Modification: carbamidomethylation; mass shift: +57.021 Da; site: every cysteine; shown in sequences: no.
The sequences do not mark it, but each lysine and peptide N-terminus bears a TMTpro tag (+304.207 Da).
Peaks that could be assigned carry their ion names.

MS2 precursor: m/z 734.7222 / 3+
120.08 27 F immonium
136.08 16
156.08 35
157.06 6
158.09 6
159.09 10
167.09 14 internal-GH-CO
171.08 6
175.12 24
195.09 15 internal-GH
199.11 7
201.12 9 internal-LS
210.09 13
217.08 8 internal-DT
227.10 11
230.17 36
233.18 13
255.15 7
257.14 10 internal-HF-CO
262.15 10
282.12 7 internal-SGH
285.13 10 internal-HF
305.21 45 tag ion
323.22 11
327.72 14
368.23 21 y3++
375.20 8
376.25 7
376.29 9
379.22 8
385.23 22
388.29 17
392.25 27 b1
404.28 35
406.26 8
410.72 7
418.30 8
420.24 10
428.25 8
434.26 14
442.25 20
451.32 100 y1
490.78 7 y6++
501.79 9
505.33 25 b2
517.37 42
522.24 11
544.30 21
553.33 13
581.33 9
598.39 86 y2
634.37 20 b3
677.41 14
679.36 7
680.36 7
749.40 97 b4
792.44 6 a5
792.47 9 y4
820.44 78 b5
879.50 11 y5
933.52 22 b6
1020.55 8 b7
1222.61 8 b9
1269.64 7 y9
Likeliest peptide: SLEDALSSDTSGHFK, very strong, 99%
Mods: only the fixed ones | Molecular formula: C83[13C]14H154N20[15N]4O33 | Mass error: -0.6 ppm | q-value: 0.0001

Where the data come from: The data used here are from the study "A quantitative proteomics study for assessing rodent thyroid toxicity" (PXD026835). The sample was prepared from Rattus norvegicus. Sample details: strain: Wistar (RjHan:WI), male; material: liver; fraction: 2. enzyme=trypsin. The peptide ions were fragmented by HCD; the mass spectrometer was Q Exactive HF.